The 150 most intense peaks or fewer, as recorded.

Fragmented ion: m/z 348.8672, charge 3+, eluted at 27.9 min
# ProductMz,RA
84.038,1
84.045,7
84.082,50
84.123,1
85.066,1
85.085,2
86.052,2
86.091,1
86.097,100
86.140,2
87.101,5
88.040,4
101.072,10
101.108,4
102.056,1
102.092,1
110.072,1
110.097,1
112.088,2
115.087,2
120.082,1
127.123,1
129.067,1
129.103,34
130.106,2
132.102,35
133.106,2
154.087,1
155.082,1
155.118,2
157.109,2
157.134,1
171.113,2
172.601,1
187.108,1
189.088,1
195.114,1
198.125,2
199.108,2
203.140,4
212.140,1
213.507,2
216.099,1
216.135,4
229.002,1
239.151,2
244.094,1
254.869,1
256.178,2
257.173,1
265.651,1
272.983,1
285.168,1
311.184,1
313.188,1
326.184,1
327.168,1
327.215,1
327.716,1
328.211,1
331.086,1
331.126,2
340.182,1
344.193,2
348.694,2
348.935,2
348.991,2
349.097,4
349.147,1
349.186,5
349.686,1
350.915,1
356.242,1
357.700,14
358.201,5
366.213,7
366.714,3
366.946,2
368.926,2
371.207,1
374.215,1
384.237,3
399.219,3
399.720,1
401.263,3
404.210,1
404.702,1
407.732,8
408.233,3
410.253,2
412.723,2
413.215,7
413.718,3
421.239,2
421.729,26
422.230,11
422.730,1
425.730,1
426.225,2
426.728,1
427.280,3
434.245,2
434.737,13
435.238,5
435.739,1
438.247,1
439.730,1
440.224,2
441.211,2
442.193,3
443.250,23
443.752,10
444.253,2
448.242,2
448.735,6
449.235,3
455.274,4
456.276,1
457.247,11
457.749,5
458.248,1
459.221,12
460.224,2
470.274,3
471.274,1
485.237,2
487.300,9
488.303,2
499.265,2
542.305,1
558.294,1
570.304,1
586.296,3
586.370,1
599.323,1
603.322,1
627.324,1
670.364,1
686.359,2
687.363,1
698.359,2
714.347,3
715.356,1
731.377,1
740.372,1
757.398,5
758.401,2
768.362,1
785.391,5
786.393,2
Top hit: KSQDVRQAL, probability 0.99
Modified residues: none
Monoisotopic mass: 1043.5724 Da
Mass error: +7.1 ppm
Bond coverage: 7 of 8
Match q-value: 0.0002
Protein match: B9 domain-containing protein 1 (B9D1, Q9UPM9)
Protein's organism: Homo sapiens
Neutral mass: 1043.580 Da
Order taken from the database: K1-S2
Peak annotations: {"84.045": "imm Q-NH3", "84.082": "imm K-NH3", "85.085": "imm K-NH3 M+1", "86.097": "imm L/I", "87.101": "imm L/I M+1", "88.040": "imm D", "101.072": "imm Q", "101.108": "a1+", "112.088": "imm R-NH3", "132.102": "y1+", "133.106": "y1+ M+1", "172.601": "b3++", "198.125": "b2-H2O+", "199.108": "b2-NH3+", "203.140": "y2+", "216.099": "internal SQ", "216.135": "b2+", "244.094": "internal QD", "256.178": "internal VR", "257.173": "internal RQ-CO", "285.168": "internal RQ", "313.188": "y3-H2O+", "326.184": "b3-H2O+", "327.168": "b3-NH3+", "331.126": "internal SQD", "344.193": "b3+", "357.700": "b6++", "358.201": "b6++ M+1", "371.207": "internal DVR", "384.237": "internal VRQ", "412.723": "b7-H2O++", "413.215": "b7-NH3++", "413.718": "b7-NH3++ M+1", "421.729": "b7++", "422.230": "b7++ M+1", "422.730": "b7++ M+2", "441.211": "b4-H2O+", "442.193": "b4-NH3+", "448.242": "b8-H2O++", "448.735": "b8-NH3++", "449.235": "b8-NH3++ M+1", "455.274": "internal VRQA", "456.276": "internal VRQA M+1", "457.247": "b8++", "457.749": "b8++ M+1", "458.248": "b8++ M+2", "459.221": "b4+", "460.224": "b4+ M+1", "470.274": "y4-NH3+", "471.274": "y4-NH3+ M+1", "487.300": "y4+", "488.303": "y4+ M+1", "499.265": "internal QDVR", "558.294": "b5+", "586.370": "y5+"}

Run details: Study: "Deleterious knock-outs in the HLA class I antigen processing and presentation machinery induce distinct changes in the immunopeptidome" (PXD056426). Organism of origin: Homo sapiens. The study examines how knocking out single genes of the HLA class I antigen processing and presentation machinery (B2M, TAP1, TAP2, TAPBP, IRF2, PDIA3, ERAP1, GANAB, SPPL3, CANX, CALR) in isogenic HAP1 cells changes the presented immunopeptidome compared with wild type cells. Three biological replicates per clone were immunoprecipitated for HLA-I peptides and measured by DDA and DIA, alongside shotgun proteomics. Conditions of this sample: strain: HAP1; material: cultured cells; extract: HLA class I immunopeptides (W6/32 immunoprecipitation). The analysis was done without digesting the sample with a protease. The peptide ions were fragmented by HCD; the mass spectrometer was Q Exactive HF.